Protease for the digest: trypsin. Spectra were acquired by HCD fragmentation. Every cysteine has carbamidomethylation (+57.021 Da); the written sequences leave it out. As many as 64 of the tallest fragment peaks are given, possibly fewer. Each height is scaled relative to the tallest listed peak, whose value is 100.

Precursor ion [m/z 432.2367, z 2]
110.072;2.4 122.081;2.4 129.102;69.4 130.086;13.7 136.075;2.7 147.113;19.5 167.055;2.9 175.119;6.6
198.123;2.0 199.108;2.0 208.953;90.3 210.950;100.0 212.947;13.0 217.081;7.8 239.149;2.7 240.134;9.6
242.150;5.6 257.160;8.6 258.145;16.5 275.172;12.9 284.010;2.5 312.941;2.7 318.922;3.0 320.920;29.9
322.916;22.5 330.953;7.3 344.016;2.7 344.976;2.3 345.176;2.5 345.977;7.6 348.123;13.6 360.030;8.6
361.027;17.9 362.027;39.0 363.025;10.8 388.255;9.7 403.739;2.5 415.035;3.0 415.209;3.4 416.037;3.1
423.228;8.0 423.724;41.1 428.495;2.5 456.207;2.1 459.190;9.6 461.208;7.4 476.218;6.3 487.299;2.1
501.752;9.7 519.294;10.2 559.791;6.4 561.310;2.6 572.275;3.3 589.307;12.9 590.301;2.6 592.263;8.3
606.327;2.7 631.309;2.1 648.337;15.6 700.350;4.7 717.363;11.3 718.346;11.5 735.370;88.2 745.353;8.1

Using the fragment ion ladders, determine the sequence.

The neutral mass calculated from the precursor m/z 432.2367 and charge 2+ is 862.459 Da.

The y ions, taken from the C-terminus, build up from water plus a proton (19.018):
y1 147.113: +128.095 = K
y2 275.172: +128.059 = Q
y3 388.255: +113.083 = L/I
y4 519.294: +131.039 = M
y5 648.337: +129.043 = E
y6 735.370: +87.033 = S
Delta mass, final y ion to intact peptide (MH+): 128.10 = K

The b ladder begins at 1.007 (a proton) and is read from the N-terminus:
b 345.176: +344.169 = a gap, left open
b 476.218: +131.042 = M
b 589.307: +113.089 = L/I
b 717.363: +128.056 = Q
From: last b ion; to: whole peptide (MH+ - H2O); difference: 128.09 = K

KSEMLQK, calculated mass 862.458 Da, is the peptide that was matched. Telling L from I takes more than these masses.

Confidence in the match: 0.99
Fragment ions: 147.113 (y1); 275.172 (y2); 388.255 (y3); 519.294 (y4); 648.337 (y5); 735.370 (y6); 345.176 (b3); 476.218 (b4); 589.307 (b5); 717.363 (b6); 129.102 (y1-H2O); 130.086 (y1-NH3); 257.160 (y2-H2O); 258.145 (y2-NH3); 631.309 (y5-NH3); 718.346 (y6-NH3); 198.123 (b2-H2O); 199.108 (b2-NH3); 459.190 (b4-NH3); 572.275 (b5-NH3); 561.310 (a5); 423.228 (p-H2O 2+); 423.724 (p-NH3 2+); 348.123 (int. SEM); 461.208 (int. SEML)